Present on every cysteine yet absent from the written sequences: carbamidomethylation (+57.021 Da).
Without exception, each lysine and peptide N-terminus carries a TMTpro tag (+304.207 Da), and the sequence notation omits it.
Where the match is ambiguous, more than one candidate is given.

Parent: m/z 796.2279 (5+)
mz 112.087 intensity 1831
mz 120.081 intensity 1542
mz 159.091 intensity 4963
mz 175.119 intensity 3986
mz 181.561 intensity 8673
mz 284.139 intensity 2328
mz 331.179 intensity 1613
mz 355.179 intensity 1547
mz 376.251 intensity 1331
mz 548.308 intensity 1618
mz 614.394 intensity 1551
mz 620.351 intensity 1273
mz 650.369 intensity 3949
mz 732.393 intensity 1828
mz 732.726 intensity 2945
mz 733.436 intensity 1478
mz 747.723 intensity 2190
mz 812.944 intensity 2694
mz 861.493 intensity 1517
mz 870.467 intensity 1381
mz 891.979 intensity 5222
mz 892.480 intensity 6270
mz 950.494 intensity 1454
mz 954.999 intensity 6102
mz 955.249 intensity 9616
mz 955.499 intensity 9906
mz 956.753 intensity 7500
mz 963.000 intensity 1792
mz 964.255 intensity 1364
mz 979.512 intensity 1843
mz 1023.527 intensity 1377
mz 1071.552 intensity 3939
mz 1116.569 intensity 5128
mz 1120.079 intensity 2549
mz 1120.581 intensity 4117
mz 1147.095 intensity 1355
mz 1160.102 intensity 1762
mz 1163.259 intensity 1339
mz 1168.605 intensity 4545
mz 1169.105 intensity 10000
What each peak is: no ion series assigned
Proposed peptides: unknown
Observed mass: 3976.103 Da

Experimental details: Organism: Homo sapiens. The sample: strain: HEK293T; material: cell lysate; extract: DBIA-labelled cysteine peptides, streptavidin enrichment. For digestion, trypsin was used. For these measurements the instrument was Orbitrap Eclipse and fragmentation was done by HCD.